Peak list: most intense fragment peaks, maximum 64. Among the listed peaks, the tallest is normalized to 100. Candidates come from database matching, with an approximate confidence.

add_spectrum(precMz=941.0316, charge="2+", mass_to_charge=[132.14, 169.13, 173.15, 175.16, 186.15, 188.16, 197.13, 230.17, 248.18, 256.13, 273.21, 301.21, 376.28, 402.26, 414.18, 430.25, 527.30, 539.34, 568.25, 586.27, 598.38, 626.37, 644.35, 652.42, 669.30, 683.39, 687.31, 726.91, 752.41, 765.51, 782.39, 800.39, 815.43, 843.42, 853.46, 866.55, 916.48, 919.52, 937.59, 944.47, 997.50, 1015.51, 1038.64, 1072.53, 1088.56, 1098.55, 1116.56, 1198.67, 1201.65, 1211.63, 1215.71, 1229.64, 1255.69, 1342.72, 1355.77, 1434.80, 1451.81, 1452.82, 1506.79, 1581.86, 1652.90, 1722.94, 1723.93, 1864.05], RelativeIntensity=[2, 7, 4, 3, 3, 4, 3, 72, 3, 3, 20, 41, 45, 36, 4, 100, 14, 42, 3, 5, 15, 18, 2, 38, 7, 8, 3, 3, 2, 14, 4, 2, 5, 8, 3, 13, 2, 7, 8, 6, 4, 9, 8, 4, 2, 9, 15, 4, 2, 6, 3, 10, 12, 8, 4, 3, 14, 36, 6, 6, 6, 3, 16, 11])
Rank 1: [TMT6plex]-AEPVGC[Carbamidomethyl]TATILYK[TMT6plex] (prob. 0.99)
Mods: a TMT 6/10/11-plex tag on the N-terminus, carbamidomethylation on C6 and a TMT 6/10/11-plex tag on K13
Formula: C79[13C]8H143N17[15N]2O24S
Precursor error: +0.2 ppm
Intensity explained: 81%
Bonds covered: 12 of 12
From protein: Probable manganese-dependent inorganic pyrophosphatase (ppaC, P65752)
Order not fixed by the main ion series: none
Fragment matches: 169.13 [internal-PV-CO], 197.13 [internal-PV], 230.17 [intact tag], 273.21 [a1], 301.21 [b1], 376.28 [y1], 402.26 [a2], 414.18 [internal-PVGC[Carbamidomethyl]], 430.25 [b2], 527.30 [b3], 539.34 [y2], 586.27 [internal-PVGC[Carbamidomethyl]TA], 598.38 [a4], 626.37 [b4], 652.42 [y3], 683.39 [b5], 765.51 [y4], 815.43 [a6], 843.42 [b6], 866.55 [y5], 916.48 [a7], 937.59 [y6], 944.47 [b7], 997.50 [b8-H2O], 1015.51 [b8], 1038.64 [y7], 1088.56 [a9], 1098.55 [b9-H2O], 1116.56 [b9], 1198.67 [y8], 1201.65 [a10], 1211.63 [b10-H2O], 1229.64 [b10], 1255.69 [y9], 1342.72 [b11], 1434.80 [y11-NH3], 1451.81 [y11]

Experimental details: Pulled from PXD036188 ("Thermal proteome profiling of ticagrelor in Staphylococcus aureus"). The sample analysed here came from Staphylococcus aureus. Sample conditions: tmt mix: ticagrelor doses and temperatures (2D thermal proteome profiling). Digestion enzyme: trypsin. Which instrument? Q Exactive.